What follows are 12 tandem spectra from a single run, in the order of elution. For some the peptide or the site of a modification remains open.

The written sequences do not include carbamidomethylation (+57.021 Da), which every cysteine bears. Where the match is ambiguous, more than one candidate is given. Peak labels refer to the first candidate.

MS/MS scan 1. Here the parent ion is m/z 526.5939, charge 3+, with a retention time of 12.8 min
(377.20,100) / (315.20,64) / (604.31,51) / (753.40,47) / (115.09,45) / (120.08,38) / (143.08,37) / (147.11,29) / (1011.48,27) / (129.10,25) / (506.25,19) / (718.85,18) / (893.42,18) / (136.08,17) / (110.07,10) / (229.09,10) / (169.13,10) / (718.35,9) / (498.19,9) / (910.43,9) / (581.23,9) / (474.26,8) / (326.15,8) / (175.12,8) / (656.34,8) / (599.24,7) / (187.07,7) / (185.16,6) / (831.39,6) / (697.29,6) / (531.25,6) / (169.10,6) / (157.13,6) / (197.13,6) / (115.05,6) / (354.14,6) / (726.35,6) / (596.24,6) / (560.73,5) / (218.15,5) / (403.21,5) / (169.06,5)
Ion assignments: immonium H 110.07, int GG 115.05, a2+ 115.09, y1-H2O+ 129.10, b2+ 143.08, y1+ 147.11, int PA 169.10, int PV-CO 169.13, int PV 197.13, y2+ 218.15, int GGN 229.09, y3+ 315.20, int GGNP 326.15, b5-NH3+ 354.14, y10++ 506.25, b12++ 531.25, y12++ 604.31, y15++ 718.35, y9-NH3+ 893.42, y9+ 910.43, y10+ 1011.48
What it could be:
1) AAGGNPVTGQHASDPAK	0.98

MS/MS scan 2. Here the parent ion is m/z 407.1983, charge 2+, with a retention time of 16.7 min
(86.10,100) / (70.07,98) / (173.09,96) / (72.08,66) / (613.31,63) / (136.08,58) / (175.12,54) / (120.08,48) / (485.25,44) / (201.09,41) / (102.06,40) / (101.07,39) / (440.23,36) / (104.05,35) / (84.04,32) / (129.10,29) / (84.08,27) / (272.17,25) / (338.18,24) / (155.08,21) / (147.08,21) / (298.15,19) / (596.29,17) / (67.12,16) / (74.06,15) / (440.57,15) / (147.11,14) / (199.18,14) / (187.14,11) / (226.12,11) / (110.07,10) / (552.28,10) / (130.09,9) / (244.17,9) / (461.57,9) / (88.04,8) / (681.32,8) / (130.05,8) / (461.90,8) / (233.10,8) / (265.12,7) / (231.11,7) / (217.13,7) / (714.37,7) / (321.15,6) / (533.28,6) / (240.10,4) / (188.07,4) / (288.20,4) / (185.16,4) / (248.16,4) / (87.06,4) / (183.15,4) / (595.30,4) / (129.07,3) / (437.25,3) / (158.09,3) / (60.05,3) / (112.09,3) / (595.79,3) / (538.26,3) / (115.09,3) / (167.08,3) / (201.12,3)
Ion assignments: nothing assigned
What it could be: none found

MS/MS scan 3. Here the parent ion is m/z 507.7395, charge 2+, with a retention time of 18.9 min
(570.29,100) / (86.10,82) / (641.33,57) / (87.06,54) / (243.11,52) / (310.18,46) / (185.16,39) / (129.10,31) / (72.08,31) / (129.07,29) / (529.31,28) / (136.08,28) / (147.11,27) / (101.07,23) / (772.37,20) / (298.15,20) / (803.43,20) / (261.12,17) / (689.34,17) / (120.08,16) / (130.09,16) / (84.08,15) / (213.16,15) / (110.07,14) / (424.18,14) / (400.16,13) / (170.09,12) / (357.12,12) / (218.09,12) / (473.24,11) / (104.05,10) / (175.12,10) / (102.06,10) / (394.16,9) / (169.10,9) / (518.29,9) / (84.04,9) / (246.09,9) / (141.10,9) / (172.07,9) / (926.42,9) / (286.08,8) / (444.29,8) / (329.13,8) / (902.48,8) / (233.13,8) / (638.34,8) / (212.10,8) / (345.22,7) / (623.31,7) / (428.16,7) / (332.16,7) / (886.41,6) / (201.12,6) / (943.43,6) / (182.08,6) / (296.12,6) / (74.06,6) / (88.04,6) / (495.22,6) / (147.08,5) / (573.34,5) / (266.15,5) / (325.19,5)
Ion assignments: nothing assigned
What it could be: none found

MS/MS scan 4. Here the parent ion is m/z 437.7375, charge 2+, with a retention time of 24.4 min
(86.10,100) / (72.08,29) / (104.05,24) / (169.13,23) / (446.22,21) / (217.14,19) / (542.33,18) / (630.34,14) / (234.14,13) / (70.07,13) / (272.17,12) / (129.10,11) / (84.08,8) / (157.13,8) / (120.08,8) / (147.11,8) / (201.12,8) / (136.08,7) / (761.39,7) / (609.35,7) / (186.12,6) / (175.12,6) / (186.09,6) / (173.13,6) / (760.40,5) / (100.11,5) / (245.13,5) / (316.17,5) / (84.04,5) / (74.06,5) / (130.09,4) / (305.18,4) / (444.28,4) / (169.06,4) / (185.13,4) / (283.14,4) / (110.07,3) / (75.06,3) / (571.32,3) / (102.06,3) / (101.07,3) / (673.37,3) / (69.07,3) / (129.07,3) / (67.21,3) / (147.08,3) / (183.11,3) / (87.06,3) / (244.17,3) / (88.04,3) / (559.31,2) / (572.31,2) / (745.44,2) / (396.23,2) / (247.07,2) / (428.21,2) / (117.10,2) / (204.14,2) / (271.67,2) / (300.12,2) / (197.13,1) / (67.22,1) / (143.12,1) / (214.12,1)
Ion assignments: immonium P 70.07, immonium K-NH3 84.08, immonium L/I 86.10, immonium D 88.04, immonium M 104.05, y1-H2O+ 129.10, y1-NH3+ 130.09, y1+ 147.11, int AL-CO 157.13, int AL 185.13, a2+ 217.14, y2+ 234.14, b2+ 245.13, int PDS 300.12, b3+ 316.17, y4-H2O+ 428.21, y4+ 446.22, y5+ 559.31, y6+ 630.34, y7+ 761.39
What it could be:
1) LMALPDSK	0.90

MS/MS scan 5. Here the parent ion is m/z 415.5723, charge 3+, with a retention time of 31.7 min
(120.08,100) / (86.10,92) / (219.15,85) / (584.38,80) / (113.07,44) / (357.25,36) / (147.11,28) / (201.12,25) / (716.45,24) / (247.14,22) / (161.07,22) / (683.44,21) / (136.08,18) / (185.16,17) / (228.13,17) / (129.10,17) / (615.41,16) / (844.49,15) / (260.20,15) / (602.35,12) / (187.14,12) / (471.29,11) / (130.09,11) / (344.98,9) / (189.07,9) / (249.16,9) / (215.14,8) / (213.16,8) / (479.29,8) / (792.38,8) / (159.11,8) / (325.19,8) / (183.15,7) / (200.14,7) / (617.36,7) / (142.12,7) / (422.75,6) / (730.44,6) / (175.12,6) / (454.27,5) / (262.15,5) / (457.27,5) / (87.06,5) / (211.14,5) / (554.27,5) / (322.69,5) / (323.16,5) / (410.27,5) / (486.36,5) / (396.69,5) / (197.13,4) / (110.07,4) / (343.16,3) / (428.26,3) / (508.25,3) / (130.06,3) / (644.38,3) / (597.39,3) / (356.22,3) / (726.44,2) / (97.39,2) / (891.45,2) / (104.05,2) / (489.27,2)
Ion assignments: immonium L/I 86.10, immonium N 87.06, immonium M 104.05, y1-H2O+ 129.10, y1-NH3+ 130.09, y1+ 147.11, a2+ 161.07, b2+ 189.07, int IND 343.16, y7++ 422.75, y8++ 479.29, y5+ 617.36, y6+ 730.44, y7+ 844.49
What it could be:
1) GMVLNINDLKK	0.90

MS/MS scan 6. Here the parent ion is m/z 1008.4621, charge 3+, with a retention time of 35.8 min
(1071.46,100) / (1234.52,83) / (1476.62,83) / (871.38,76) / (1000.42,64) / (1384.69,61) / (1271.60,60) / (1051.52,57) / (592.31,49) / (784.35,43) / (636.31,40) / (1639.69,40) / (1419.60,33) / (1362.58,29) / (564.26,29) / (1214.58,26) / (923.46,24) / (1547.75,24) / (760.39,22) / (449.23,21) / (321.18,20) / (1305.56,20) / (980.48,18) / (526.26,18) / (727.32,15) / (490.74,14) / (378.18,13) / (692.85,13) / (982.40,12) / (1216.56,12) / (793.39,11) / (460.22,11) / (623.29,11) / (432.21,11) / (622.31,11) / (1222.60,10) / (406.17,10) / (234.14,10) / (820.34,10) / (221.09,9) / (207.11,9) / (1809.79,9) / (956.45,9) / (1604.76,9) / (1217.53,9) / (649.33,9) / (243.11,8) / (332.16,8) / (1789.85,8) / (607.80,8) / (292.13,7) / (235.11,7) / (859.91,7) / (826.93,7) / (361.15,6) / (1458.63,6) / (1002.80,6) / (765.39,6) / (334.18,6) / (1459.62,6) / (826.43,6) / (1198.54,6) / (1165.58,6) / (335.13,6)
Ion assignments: nothing assigned
What it could be: none found

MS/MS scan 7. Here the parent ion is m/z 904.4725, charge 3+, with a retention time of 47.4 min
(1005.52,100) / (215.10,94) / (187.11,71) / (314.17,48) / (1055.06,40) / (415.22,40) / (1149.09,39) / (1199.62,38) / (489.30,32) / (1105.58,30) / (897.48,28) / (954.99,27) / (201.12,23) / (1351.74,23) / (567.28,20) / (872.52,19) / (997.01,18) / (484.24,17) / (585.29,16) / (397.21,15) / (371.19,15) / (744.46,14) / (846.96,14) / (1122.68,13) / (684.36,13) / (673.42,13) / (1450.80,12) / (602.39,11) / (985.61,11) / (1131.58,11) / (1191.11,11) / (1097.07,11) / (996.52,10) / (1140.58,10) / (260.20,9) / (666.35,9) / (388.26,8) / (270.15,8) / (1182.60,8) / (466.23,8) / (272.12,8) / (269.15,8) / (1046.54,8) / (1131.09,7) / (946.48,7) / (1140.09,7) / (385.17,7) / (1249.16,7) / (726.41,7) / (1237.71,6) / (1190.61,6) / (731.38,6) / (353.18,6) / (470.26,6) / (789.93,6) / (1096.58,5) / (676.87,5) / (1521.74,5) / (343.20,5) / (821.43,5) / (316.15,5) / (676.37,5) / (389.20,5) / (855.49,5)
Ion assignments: nothing assigned
What it could be: unassigned

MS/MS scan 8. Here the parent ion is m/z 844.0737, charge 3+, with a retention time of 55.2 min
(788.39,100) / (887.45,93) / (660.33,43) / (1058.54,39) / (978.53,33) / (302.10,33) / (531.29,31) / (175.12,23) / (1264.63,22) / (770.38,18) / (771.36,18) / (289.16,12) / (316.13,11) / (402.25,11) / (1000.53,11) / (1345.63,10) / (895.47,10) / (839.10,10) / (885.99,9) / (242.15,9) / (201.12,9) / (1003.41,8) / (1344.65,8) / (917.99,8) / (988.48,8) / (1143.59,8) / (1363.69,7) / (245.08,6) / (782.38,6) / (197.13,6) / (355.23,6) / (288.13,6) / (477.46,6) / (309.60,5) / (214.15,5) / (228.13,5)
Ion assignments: y1+ 175.12, int SI 201.12, int NL 228.13, a2+ 288.13, y2+ 289.16, int ADD 302.10, b2+ 316.13, y3+ 402.25, y4+ 531.29, y5+ 660.33, y6-H2O+ 770.38, y6-NH3+ 771.36, y6+ 788.39, y7+ 887.45, y11+ 1344.65
What it could be:
1) WESIATELANADDNLVQEELNR	0.90

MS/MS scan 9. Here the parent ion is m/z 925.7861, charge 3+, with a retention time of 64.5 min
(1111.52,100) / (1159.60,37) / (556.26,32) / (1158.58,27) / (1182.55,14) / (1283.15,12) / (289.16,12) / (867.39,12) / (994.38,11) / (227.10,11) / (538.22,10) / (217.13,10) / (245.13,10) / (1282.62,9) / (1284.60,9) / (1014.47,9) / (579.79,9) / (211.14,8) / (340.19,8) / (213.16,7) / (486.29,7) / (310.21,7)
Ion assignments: int PL 211.14, int VI 213.16, int PF-CO 217.13, int EP 227.10, int PF 245.13, y2+ 289.16, int PVI 310.21, int PLE 340.19, b4+ 538.22, y9++ 556.26, y7+ 867.39, y8+ 1014.47, y9+ 1111.52, y10+ 1182.55, b10+ 1284.60
What it could be:
1) FFNEPFPLEYPVIAPFYSNVDNR	0.90

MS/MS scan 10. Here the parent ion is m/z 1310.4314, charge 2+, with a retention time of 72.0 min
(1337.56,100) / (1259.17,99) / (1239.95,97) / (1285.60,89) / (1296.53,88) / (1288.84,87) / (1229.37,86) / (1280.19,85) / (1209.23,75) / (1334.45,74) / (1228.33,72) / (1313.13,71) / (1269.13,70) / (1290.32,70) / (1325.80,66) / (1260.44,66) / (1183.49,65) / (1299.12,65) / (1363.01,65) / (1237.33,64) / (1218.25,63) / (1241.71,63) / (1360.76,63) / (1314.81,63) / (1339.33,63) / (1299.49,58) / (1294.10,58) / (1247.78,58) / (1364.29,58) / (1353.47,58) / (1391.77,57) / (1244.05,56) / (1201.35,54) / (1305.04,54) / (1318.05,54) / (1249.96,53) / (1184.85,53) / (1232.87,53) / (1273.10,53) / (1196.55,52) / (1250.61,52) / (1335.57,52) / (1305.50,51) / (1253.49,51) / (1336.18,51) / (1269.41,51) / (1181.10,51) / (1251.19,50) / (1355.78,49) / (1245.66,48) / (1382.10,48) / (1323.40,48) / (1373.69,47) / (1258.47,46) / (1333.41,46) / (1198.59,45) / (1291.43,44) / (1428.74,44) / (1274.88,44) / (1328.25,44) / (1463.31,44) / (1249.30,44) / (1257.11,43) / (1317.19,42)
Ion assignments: nothing assigned
What it could be: unknown

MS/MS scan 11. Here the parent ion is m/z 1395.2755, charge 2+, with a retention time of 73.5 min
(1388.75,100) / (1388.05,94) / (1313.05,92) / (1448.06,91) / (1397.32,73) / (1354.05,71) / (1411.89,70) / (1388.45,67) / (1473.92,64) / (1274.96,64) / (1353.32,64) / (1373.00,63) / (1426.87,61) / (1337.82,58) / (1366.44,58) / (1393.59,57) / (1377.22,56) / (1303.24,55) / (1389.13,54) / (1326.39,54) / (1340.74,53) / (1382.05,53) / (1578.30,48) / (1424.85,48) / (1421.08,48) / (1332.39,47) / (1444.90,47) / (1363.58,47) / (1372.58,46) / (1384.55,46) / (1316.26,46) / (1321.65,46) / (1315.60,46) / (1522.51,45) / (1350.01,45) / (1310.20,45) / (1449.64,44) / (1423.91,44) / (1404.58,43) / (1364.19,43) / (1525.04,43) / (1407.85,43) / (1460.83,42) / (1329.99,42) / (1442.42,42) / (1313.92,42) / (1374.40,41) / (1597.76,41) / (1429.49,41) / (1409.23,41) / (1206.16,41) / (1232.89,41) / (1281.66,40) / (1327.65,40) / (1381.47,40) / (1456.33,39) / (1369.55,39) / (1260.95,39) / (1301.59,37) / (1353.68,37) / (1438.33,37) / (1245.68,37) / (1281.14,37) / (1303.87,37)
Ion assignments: nothing assigned
What it could be: none found

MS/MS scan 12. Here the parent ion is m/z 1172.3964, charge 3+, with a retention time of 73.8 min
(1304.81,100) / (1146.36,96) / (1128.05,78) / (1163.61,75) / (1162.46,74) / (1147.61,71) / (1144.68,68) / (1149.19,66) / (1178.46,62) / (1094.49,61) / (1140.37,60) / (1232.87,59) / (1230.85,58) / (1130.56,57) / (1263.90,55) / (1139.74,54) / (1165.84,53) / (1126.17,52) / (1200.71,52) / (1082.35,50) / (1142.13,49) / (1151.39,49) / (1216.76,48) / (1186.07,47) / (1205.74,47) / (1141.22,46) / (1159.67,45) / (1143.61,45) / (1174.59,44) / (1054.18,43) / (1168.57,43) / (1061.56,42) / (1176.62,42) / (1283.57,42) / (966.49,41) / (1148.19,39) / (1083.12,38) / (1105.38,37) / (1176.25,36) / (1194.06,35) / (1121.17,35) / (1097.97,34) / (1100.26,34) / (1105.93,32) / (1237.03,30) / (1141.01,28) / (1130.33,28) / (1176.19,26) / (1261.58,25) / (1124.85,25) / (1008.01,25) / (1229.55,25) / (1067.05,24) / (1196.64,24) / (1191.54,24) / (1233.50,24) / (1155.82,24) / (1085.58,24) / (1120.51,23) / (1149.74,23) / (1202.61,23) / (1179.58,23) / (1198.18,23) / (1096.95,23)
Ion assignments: nothing assigned
What it could be: unidentified

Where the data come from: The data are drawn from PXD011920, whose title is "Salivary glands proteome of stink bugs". Recorded for this sample: material: salivary glands (mature females); extract: soluble protein, trypsin digest. The peptides result from digestion with trypsin. Spectra from Q Exactive Plus.